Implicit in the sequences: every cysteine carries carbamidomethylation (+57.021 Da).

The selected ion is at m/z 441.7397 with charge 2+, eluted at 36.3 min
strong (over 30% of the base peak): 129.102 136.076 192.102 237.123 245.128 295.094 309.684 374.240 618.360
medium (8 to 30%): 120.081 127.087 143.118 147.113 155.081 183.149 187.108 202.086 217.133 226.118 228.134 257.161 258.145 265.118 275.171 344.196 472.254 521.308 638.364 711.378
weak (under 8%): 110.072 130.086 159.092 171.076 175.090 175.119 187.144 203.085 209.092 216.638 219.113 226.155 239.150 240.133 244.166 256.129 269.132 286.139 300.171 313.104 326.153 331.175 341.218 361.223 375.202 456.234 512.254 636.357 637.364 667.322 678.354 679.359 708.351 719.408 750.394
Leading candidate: YTPFVQK
Assignment confidence: very strong, 99%
Formula: C43H63N9O11
Calculated mass: 881.4647 Da
Matched intensity: 60%
Backbone bonds with an ion: 6 of 6
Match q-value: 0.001
Organism: Phaffia rhodozyma
Order not shown by the fragments: none
Interpreted peaks:
m/z 147.11: y1
m/z 275.17: y2
m/z 374.24: y3
m/z 521.31: y4
m/z 618.36: y5
m/z 309.68: y5^2+
m/z 719.41: y6
m/z 265.12: b2
m/z 129.10: y1-H2O
m/z 130.09: y1-NH3
m/z 257.16: y2-H2O
m/z 258.15: y2-NH3
m/z 237.12: a2
m/z 217.13: PF-CO internal
m/z 228.13: VQ internal
m/z 245.13: PF internal
m/z 344.20: PFV internal
m/z 375.20: FVQ internal
m/z 472.25: PFVQ internal
m/z 120.08: imm F
m/z 136.08: imm Y

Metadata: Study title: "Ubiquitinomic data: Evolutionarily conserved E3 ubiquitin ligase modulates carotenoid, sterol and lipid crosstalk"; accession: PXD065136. Organism: Phaffia rhodozyma. Sample conditions: strain: CBS 6938; genotype: wild type; material: cells; time: 12 h culture; extract: K-ε-GG ubiquitin remnant peptide enrichment. The enzyme used for digestion was trypsin. Note that the data were acquired on Q Exactive HF-X with HCD fragmentation.